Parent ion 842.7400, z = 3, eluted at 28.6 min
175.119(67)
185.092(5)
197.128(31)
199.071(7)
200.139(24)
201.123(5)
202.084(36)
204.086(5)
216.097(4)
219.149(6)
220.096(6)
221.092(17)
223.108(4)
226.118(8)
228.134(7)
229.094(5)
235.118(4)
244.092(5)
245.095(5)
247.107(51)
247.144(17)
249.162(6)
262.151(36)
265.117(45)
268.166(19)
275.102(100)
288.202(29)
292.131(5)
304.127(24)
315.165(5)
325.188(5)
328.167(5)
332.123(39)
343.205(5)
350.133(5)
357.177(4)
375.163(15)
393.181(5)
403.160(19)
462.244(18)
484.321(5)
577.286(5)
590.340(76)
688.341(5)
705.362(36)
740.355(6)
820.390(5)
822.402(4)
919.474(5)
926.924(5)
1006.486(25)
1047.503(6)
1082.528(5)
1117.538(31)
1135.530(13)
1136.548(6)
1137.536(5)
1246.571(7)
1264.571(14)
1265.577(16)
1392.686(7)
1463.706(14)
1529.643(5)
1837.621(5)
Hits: {"EYGALSNMPVAKEESVDDKWTR isolated at M+1": 0.75, "EYGALSN[+0.9840]MPVAKEESVDDKWTR": 0.15}
Deamidation and a 13C precursor both add about 1 Da.
Protein: Glutamyl aminopeptidase (ENPEP, Q07075) | Protein positions: 252-273
Labelled peaks for the first candidate: y1 = 175.12, y3 = 462.24, y4 = 590.34, y5 = 705.36, y6 = 820.39, y7 = 919.47, y8 = 1006.49, y9 = 1135.53, y10 = 1264.57, y11 = 1392.69, y12 = 1463.71, b3 = 350.13, y5-17 = 688.34, y9-18 = 1117.54, y10-18 = 1246.57, b2-18 = 275.10, b3-18 = 332.12, b4-18 = 403.16, a2 = 265.12, int. PV = 197.13, int. AK = 200.14, int. LS = 201.12, int. YG = 221.09, int. PVA = 268.17, int. LSN = 315.17, int. MPV = 328.17, y10 iso1 = 1265.58

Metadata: The sample was prepared from Homo sapiens. Recorded for this sample: material: urinary exosomes. Proteolytic enzyme: trypsin. Fragmentation by HCD.